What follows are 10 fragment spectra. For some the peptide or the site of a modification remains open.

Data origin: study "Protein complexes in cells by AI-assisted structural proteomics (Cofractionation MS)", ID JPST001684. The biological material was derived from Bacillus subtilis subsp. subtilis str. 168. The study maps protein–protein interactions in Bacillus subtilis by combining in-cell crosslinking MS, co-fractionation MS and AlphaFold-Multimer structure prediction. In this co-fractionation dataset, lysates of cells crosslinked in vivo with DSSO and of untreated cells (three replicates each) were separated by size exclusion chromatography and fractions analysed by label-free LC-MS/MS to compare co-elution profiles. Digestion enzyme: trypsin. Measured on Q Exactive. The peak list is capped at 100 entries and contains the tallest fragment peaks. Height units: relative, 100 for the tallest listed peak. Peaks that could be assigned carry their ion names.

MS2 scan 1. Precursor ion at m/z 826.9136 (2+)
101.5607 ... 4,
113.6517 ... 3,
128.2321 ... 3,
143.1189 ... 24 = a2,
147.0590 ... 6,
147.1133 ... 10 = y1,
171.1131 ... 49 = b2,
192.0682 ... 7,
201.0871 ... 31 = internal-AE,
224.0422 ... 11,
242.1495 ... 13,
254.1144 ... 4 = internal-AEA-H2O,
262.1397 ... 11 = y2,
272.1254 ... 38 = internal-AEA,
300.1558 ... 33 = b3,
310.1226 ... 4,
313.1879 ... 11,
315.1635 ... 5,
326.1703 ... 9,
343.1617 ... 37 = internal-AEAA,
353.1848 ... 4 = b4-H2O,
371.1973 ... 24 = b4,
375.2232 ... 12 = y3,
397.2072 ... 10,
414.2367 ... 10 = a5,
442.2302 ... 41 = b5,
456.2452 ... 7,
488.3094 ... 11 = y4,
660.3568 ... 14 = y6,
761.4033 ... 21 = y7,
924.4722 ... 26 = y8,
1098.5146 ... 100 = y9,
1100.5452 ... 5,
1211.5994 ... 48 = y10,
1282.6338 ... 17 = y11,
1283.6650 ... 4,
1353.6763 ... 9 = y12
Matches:
  VAEAAIC[+71.0371]YTGDILDK (0.90)

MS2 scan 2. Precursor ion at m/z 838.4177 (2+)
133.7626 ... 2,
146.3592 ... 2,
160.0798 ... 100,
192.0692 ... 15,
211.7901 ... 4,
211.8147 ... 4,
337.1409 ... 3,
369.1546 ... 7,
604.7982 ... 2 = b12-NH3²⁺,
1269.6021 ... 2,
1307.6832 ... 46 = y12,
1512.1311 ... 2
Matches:
  (-17.03)-QKETGLNVVTDGEFR (0.60)

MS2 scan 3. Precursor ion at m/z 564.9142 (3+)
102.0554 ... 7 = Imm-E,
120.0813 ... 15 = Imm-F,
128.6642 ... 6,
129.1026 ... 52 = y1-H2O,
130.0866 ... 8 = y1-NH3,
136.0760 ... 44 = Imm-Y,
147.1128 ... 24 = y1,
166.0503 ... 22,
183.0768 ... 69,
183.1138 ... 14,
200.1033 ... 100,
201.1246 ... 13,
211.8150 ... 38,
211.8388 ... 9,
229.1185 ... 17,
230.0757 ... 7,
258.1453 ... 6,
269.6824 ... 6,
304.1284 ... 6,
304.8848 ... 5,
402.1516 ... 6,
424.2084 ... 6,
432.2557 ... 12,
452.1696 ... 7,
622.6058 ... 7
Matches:
  TDYPETDDLFYEGK (0.60)

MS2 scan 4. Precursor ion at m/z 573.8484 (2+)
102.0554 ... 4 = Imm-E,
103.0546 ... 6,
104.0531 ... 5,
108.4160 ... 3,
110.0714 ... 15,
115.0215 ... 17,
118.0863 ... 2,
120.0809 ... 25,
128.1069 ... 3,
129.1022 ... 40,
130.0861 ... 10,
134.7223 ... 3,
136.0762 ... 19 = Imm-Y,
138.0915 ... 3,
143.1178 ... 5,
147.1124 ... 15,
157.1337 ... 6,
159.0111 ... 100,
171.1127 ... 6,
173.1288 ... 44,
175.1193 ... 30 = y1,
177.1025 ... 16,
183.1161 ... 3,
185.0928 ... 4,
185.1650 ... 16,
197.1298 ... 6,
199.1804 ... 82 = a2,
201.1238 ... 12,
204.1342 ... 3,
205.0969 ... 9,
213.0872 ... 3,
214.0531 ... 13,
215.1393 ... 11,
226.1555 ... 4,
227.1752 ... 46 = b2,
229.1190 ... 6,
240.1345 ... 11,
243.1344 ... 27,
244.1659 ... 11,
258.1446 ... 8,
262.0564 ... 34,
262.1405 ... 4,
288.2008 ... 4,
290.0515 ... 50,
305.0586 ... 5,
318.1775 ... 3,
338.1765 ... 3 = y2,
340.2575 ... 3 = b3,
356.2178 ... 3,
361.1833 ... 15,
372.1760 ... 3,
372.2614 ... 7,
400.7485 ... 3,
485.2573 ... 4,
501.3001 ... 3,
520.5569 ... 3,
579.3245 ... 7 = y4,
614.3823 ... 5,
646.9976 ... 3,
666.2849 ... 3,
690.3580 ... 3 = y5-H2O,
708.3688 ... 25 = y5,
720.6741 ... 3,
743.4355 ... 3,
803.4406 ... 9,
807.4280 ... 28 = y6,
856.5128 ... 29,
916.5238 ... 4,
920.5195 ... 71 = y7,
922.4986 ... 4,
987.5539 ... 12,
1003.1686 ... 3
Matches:
  LILVEQIYR (0.99)
Modified residues: none; Elemental formula: C54H91N13O14; Mass error: +1.2 ppm; Residues whose order the peaks leave open: Q6-I7

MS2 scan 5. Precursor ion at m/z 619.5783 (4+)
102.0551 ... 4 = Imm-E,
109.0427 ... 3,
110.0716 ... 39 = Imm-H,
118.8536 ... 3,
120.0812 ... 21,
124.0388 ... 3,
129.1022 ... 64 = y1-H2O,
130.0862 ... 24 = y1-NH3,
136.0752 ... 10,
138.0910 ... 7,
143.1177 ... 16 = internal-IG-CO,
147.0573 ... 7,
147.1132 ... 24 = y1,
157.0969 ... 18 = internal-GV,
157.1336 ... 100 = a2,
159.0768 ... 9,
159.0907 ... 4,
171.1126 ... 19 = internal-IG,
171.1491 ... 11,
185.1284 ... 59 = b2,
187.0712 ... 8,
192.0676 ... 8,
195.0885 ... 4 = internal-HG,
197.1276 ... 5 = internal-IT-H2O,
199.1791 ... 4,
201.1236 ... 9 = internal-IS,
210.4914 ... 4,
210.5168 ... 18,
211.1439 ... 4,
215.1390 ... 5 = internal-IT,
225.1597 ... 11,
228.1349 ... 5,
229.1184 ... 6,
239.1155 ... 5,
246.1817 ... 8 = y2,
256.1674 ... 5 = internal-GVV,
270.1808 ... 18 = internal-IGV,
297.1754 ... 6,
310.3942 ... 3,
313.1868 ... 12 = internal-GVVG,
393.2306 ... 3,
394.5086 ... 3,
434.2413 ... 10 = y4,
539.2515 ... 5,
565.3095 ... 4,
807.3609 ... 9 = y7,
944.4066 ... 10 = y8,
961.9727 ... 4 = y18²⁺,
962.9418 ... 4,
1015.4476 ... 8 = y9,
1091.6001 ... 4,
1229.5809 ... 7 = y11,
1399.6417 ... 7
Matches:
  ALIGVVGISEHGITIAHEEDGMVK (0.90)
Modified residues: none; Elemental formula: C108H179N29O35S; Mass error: +0.1 ppm; Residues whose order the peaks leave open: A1-L2, I3-V6, G7-I13, T14-I15, E18-D20, G21-M22

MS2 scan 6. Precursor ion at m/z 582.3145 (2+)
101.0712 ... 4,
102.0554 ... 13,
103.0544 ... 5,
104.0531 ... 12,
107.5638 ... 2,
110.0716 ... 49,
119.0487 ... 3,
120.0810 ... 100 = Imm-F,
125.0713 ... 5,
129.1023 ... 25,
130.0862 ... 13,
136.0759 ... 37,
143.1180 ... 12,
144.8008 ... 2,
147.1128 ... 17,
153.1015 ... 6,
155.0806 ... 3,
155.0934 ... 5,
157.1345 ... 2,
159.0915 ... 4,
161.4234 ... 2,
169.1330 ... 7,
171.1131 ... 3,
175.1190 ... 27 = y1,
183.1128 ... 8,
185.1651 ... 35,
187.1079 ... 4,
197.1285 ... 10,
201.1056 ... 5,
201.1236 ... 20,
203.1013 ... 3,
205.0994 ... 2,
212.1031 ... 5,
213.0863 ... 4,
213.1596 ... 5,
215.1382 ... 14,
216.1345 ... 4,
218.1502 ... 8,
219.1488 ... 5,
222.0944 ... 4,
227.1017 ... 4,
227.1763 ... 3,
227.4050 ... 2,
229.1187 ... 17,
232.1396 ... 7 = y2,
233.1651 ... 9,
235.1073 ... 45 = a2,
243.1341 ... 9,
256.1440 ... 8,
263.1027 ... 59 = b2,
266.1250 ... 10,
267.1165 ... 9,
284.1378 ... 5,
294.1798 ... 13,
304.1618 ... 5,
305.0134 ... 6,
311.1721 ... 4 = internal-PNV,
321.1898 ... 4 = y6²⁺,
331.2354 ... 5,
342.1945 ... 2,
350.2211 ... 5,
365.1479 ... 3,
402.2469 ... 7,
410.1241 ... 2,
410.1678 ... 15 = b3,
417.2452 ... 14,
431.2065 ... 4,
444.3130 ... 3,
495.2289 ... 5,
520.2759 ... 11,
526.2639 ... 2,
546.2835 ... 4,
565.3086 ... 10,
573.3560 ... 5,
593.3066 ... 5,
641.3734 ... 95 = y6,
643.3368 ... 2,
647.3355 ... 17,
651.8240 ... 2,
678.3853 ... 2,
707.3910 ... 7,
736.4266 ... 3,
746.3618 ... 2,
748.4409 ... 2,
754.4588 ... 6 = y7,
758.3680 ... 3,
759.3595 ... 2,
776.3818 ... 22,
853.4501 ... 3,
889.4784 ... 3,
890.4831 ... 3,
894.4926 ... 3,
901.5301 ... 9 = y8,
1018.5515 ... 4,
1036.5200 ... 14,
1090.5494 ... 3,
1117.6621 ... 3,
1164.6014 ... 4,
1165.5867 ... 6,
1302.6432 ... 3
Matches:
  DFFIPNVVGR (0.98)
Modified residues: none; Elemental formula: C55H82N14O14; Mass error: +0.8 ppm; Residues whose order the peaks leave open: D1-F2, P5-V8

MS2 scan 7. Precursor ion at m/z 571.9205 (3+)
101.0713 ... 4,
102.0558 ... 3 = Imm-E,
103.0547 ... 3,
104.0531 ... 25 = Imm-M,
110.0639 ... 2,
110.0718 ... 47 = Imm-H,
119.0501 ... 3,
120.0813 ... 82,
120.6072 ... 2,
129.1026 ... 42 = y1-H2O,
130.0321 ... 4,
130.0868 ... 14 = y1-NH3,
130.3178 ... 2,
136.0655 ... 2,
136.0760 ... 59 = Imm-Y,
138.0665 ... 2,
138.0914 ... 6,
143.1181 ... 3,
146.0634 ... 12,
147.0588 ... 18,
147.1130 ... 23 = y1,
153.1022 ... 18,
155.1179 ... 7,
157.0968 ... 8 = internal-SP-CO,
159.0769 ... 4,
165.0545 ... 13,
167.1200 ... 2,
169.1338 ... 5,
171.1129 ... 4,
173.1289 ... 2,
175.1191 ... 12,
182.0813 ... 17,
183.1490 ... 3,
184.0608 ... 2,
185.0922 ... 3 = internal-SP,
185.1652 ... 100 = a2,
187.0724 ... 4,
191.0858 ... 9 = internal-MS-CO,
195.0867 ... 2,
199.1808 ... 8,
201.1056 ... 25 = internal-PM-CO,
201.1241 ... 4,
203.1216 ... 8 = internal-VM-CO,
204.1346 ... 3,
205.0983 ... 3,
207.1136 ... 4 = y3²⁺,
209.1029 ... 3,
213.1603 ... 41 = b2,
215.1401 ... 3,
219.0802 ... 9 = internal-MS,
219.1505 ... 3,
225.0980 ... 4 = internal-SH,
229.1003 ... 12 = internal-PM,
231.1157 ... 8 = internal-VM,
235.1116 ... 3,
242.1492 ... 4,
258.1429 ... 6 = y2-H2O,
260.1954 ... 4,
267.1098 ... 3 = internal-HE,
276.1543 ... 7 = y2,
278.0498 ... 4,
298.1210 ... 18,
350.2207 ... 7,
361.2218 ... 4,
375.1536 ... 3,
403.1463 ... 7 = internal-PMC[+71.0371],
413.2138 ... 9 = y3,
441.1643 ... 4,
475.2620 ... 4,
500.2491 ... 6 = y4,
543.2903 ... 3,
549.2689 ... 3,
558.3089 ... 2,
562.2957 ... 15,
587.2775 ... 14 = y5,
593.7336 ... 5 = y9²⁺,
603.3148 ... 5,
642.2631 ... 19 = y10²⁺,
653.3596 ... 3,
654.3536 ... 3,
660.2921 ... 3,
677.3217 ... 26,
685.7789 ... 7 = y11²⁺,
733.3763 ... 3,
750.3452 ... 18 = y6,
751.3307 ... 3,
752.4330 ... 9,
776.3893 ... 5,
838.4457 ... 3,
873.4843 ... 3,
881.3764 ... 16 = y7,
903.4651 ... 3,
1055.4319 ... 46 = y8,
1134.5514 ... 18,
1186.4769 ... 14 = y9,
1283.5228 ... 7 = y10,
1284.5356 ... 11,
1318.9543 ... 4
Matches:
  IVMSPMC[+71.0371]MYSSHEK (0.90)

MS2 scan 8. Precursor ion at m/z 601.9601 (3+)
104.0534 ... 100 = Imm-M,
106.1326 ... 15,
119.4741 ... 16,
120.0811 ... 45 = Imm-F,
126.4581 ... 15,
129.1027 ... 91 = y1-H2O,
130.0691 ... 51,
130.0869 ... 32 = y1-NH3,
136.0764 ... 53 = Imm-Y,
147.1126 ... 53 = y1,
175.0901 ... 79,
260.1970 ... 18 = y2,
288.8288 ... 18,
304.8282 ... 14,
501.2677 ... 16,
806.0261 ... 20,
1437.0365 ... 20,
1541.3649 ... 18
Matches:
  KAVSEYMDMFDQVIK (0.60)

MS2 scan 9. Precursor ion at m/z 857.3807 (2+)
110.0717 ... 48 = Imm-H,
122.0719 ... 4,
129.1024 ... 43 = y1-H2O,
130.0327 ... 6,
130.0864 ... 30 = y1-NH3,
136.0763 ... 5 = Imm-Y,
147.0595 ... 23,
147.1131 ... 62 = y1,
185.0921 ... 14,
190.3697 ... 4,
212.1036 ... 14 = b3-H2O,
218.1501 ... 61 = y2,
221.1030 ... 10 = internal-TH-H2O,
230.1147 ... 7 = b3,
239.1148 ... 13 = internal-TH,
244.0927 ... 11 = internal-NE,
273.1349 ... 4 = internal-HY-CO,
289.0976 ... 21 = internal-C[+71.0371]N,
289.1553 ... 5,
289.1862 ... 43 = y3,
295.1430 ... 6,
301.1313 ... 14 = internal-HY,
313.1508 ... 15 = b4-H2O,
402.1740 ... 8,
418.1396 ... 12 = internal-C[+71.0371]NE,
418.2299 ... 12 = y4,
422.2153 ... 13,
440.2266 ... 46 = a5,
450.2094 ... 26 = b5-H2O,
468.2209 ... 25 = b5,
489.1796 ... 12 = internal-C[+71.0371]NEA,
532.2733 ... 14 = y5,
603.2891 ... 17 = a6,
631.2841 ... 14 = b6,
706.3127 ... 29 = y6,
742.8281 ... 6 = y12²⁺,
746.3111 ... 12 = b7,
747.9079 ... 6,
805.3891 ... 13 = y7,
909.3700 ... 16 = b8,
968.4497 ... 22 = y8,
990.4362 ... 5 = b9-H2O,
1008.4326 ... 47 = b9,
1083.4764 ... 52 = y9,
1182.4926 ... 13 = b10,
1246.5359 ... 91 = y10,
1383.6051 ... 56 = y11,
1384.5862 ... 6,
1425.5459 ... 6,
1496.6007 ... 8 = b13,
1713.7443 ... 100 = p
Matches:
  GATTHYDYVC[+71.0371]NEAAK (0.90)

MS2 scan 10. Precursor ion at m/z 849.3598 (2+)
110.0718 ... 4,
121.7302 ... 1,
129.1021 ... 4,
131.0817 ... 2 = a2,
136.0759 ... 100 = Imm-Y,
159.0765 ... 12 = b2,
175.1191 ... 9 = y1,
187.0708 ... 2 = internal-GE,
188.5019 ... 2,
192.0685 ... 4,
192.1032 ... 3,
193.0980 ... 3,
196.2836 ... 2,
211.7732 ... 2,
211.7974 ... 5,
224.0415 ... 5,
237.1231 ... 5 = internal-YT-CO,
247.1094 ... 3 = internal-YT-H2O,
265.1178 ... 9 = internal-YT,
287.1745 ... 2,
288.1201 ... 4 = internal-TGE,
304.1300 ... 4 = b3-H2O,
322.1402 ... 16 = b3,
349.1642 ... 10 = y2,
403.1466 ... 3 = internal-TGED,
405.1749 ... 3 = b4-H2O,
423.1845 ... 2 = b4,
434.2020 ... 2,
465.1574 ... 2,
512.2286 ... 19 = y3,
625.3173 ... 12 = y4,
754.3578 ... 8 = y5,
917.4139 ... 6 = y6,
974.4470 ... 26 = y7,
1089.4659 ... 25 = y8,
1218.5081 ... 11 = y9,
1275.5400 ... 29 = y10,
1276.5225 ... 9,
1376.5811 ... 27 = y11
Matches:
  TGYTGEDGYEIYC[+71.0371]R (0.90)